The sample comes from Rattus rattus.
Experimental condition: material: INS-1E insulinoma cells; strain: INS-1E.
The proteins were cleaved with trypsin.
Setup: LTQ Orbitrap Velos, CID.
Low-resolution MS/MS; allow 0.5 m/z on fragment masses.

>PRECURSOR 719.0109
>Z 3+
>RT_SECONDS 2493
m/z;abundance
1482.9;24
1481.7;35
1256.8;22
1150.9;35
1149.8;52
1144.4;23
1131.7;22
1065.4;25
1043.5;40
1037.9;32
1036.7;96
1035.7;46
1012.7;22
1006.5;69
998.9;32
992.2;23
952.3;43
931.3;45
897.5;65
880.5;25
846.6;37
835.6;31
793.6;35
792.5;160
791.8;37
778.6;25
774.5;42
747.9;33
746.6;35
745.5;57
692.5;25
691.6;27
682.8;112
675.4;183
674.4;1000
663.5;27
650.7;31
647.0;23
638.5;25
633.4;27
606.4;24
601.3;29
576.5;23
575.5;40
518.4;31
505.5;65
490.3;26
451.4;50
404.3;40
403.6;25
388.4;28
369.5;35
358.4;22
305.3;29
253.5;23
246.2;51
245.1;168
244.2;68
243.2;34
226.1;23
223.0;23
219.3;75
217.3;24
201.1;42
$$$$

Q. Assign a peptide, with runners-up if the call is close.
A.
- [Acetyl]-SDDK[iTRAQ8plex]PFLC[Carbamidomethyl]TAPGC[Carbamidomethyl]GQR [very strong]

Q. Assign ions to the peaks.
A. 217.3 = a2; 245.1 = b2; 575.5 = b7++; 674.4 = y6; 675.4 = y6 iso1; 682.8 = y12++; 745.5 = y7; 746.6 = y7 iso1; 774.5 = b4-H2O; 792.5 = b4; 793.6 = b4 iso1; 846.6 = y8; 1006.5 = y9; 1036.7 = b6; 1131.7 = b7-H2O; 1149.8 = b7; 1150.9 = b7 iso1

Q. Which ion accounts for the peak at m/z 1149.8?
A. The peak at m/z 1149.8 is assigned to b7, which represents the first 7 residues (SDDKPFL), charge 1+.

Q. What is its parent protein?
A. Cyclic AMP-dependent transcription factor ATF-2 (Atf2, Q00969, Rattus norvegicus), residues 2 to 17.

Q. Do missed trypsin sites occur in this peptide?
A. Zero missed sites.